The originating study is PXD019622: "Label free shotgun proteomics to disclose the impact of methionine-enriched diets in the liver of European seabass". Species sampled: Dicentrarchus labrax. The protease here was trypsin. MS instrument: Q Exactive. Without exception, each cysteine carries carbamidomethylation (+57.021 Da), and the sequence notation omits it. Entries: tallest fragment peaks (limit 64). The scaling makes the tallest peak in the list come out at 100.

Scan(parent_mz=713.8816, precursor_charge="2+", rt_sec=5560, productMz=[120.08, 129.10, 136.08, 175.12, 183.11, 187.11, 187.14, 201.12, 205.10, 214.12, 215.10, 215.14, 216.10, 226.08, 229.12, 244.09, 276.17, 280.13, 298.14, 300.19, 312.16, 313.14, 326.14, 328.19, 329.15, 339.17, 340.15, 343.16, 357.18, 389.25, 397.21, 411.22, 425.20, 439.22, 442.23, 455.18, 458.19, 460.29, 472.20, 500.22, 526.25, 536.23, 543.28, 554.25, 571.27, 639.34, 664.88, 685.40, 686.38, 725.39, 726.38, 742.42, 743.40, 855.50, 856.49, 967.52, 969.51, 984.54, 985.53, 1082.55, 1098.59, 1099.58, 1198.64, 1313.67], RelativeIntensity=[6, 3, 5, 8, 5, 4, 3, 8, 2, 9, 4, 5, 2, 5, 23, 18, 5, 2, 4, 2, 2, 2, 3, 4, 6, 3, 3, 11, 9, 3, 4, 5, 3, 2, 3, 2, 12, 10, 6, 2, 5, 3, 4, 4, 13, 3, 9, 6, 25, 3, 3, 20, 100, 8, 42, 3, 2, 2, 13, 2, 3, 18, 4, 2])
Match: IDVNEIGPQ[Deamidated]ALTR
Assignment confidence: 98%
PTMs: deamidation on Q9 | Explained intensity: 79% | Bonds covered: 11 of 12 | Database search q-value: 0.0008 | Order taken from the database: P8-Q9
Interpreted peaks:
y1+ 175.12
y2+ 276.17
y3+ 389.25
y4+ 460.29
y6+ 686.38
y7+ 743.40
y8+ 856.49
y9+ 985.53
y10+ 1099.58
y11+ 1198.64
y12+ 1313.67
b2+ 229.12
b3+ 328.19
b4+ 442.23
b5+ 571.27
y7-H2O+ 725.39
y7-NH3+ 726.38
y9-H2O+ 967.52
y10-NH3+ 1082.55
b4-NH3+ 425.20
b5-NH3+ 554.25
a2+ 201.12
a3+ 300.19
a5+ 543.28
internal-DV-CO 187.11
internal-LT-CO 187.14
internal-VN 214.12
internal-DV 215.10
internal-LT 215.14
internal-NE-CO 216.10
internal-NE-H2O 226.08
internal-NE 244.09
internal-PQ[Deamidated]A 298.14
internal-DVN 329.15
internal-NEI-H2O 339.17
internal-VNE 343.16
internal-NEI 357.18
internal-EIGP 397.21
internal-PQ[Deamidated]AL 411.22
internal-DVNE 458.19